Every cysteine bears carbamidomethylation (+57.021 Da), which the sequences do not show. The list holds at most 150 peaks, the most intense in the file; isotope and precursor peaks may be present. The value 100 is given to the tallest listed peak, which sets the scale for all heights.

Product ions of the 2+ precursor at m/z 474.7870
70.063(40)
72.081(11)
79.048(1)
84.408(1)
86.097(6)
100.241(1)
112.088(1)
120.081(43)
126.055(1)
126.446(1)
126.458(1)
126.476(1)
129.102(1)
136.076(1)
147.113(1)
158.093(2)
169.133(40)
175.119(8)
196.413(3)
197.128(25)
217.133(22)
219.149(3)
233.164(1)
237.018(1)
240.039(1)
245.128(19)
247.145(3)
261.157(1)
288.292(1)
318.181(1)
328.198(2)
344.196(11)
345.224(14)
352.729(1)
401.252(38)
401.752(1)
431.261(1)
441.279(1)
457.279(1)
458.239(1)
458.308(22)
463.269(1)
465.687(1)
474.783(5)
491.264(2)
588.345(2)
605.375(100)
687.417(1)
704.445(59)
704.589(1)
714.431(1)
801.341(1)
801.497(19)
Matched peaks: 70.063: immonium P; 72.081: immonium V; 86.097: immonium L/I; 112.088: immonium R-17; 120.081: immonium F; 158.093: y1-17; 169.133: int PV-28; 175.119: y1; 197.128: int PV; 217.133: a2; 219.149: int VF-28; 233.164: int FL-28; 245.128: b2; 247.145: int VF; 261.157: int FL; 318.181: int FLG; 328.198: y3-17; 344.196: b3; 345.224: y3; 352.729: y6(2+); 401.252: y7(2+); 401.752: y7(2+)+i; 431.261: int FLGL; 441.279: y4-17; 457.279: int PVFL; 458.308: y4; 463.269: a4; 474.783: precursor(2+); 491.264: b4; 588.345: y5-17; 605.375: y5; 687.417: y6-17; 704.445: y6; 801.497: y7
Likeliest peptide: FPVFLGLR
Reliability: near certain, 99%
Explained intensity: 98%; Bond coverage: 6 of 7; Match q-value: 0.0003; Stretches of unproven order: G6-L7

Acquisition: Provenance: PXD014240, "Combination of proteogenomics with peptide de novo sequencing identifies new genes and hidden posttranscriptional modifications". Origin (species): Sordaria macrospora. Experimental condition: strain: R19027 (wild type); genotype: wild type; genome: PRJNA391581; material: mycelium; time: 7 days; medium: BMM liquid medium; method: trypsin digestion, pH 8. Digestion of the proteins employed trypsin.